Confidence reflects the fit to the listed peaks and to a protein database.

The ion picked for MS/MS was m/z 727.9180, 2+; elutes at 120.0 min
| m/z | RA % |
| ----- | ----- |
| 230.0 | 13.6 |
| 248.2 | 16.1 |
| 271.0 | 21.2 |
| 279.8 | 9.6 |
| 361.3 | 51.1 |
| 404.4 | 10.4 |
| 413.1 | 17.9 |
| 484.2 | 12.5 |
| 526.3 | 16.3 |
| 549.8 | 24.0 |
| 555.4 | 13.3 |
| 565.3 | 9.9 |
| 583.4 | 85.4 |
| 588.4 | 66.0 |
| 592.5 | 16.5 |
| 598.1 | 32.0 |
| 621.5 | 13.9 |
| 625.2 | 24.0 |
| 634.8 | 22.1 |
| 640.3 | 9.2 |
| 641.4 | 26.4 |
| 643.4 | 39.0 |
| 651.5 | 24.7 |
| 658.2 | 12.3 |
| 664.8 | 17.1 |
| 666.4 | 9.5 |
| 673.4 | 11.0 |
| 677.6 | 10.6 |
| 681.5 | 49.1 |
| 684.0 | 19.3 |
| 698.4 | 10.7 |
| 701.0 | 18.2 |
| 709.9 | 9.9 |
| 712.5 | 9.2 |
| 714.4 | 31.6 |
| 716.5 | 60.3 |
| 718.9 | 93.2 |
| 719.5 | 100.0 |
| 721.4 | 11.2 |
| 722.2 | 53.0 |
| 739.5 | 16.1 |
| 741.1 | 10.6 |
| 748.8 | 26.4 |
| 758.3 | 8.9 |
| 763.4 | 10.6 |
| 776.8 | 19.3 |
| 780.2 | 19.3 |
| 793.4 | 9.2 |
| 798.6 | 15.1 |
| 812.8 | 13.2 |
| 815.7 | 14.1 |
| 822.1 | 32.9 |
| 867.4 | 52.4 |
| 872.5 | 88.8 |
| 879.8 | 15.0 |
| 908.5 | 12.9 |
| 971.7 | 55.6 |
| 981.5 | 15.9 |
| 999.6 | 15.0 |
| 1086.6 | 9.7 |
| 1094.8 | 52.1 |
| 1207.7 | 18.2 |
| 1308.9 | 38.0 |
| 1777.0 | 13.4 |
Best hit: AVLEAVGVQNILTK
Estimated confidence: very high
PTMs: none
Mass error: -19.9 ppm
Matched intensity: 47%
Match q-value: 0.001
Protein match: Small ribosomal subunit protein uS5 (rpsE, A0A975BH33)
Location: 120-133
Taxon: Desulfonema magnum
Ion assignments: {"prec-H2O++": 718.9, "y8+": 872.5, "b6+": 583.4, "y5+": 588.4, "y6+": 716.5, "y9+": 971.7, "b9+": 867.4, "b11+": 1094.8, "y3+": 361.3, "b13+": 1308.9, "b12+": 1207.7, "b8+": 739.5, "y2+": 248.2, "b10+": 981.5, "y7-NH3+": 798.6, "y7+": 815.7, "a6+": 555.4, "b5+": 484.2, "b8-H2O+": 721.4, "y6-H2O+": 698.4, "b6-H2O+": 565.3}

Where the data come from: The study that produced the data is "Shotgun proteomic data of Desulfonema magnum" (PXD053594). The sample was prepared from Desulfonema magnum str. Montpellier. Sample conditions: material: cells; medium: 3-phenylpropanoate; extract: whole-cell lysate, in-solution tryptic digest (shotgun). Digestion protease: trypsin. Analysis was carried out on Bruker Daltonics amaZon series. Fragments were measured at unit resolution, so match them within 0.5 m/z.